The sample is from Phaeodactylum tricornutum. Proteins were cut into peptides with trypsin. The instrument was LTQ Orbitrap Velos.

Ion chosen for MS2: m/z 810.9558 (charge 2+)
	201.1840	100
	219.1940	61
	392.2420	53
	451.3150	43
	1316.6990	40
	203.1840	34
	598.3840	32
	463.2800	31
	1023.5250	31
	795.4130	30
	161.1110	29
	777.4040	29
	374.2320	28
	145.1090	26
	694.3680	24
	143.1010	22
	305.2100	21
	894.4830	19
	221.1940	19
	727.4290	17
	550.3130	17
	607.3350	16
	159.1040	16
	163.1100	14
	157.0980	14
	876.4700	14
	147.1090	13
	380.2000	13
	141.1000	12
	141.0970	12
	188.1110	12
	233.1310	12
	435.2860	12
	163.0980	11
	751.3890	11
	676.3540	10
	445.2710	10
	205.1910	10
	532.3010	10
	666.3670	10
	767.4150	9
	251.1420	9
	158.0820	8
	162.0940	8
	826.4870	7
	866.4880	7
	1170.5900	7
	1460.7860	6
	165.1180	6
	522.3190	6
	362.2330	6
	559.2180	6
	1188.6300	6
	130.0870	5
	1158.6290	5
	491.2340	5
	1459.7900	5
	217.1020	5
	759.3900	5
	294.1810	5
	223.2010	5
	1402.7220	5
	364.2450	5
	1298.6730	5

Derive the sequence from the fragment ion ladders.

The 2+ precursor at m/z 810.9558 corresponds to a neutral mass of 1619.897 Da.

For the y series, read from the C-terminus and start from water plus a proton (19.018):
y1 451.3150: +432.2972 = K(+304.21)
y2 598.3840: +147.0690 = F
y3 727.4290: +129.0450 = E
y4 826.4870: +99.0580 = V
y? 1158.6290: +332.1420 = an open gap
Last y ion to whole peptide (MH+): 462.28 = a gap consistent with A + S, or G + T, after taking off the terminal +304.21

b series, N-terminal end first, starting from the mass of a proton (1.007):
b1 392.2420: +391.2347 = S with the terminal +304.21
b2 463.2800: +71.0380 = A
b3 550.3130: +87.0330 = S
b4 607.3350: +57.0220 = G
b5 694.3680: +87.0330 = S
b6 795.4130: +101.0450 = T
b7 894.4830: +99.0700 = V
b8 1023.5250: +129.0420 = E
b9 1170.5900: +147.0650 = F
What is left from the last b ion to MH+ less water: 432.30 = K(+304.21)

The matched sequence, [iTRAQ8plex]-SASGSTVEFK[iTRAQ8plex], has a theoretical mass of 1619.898 Da.

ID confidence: 99%
Annotation:
m/z 392.24: b1
m/z 451.32: y1
m/z 598.38: y2
m/z 463.28: b2
m/z 1023.53: b8
m/z 795.41: b6
m/z 777.40: b6-H2O
m/z 694.37: b5
m/z 305.21: whole tag
m/z 894.48: b7
m/z 727.43: y3
m/z 550.31: b3
m/z 607.34: b4
m/z 876.47: b7-H2O
m/z 435.29: a2
m/z 676.35: b5-H2O
m/z 445.27: b2-H2O
m/z 532.30: b3-H2O
m/z 666.37: a5
m/z 767.42: a6
m/z 826.49: y4
m/z 866.49: a7
m/z 1170.59: b9
m/z 522.32: a3
m/z 1158.63: y8
m/z 364.25: a1